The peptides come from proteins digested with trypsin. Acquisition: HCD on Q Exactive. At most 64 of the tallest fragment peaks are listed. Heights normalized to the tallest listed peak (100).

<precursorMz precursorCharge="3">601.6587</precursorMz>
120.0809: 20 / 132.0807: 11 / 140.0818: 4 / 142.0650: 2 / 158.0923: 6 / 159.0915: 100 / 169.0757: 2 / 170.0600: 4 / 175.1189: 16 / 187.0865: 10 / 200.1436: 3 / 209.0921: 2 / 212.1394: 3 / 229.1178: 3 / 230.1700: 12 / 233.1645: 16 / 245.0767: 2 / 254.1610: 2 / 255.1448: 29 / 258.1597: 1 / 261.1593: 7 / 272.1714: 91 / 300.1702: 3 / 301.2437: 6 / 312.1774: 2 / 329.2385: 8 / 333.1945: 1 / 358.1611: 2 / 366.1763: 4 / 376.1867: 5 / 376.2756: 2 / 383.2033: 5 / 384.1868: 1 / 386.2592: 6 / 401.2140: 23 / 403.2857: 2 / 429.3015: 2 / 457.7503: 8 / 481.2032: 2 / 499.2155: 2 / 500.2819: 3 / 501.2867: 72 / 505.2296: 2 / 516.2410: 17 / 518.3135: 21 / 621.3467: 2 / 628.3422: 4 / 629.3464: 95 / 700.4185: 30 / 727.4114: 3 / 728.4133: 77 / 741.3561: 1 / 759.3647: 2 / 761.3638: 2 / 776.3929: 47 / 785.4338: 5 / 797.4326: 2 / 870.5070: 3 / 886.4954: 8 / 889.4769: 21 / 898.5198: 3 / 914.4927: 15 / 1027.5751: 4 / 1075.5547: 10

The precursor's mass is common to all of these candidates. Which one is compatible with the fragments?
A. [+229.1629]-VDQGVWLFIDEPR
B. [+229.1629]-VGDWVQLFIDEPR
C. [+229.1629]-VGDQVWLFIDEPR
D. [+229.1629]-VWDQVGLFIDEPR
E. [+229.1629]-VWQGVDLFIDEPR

[+229.1629]-VGDQVWLFIDEPR, option C.

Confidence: 99%
Interpreted peaks:
120.0809 → Imm-F
158.0923 → y(1)-17
159.0915 → Imm-W
175.1189 → y(1)
229.1178 → internal ID
230.1700 → cleaved tag
233.1645 → internal LF-28
245.0767 → internal DE
254.1610 → y(2)-18
255.1448 → y(2)-17
261.1593 → internal LF
272.1714 → y(2)
300.1702 → internal WL
301.2437 → a(1)
329.2385 → b(1)
358.1611 → internal IDE
376.1867 → internal FID
383.2033 → y(3)-18
384.1868 → y(3)-17
386.2592 → b(2)
401.2140 → y(3)
499.2155 → y(4)-17
501.2867 → b(3)
505.2296 → internal FIDE
516.2410 → y(4)
629.3464 → b(4)
700.4185 → a(5)
728.4133 → b(5)
759.3647 → y(6)-17
776.3929 → y(6)
886.4954 → a(6)
889.4769 → y(7)
914.4927 → b(6)
1027.5751 → b(7)
1075.5547 → y(8)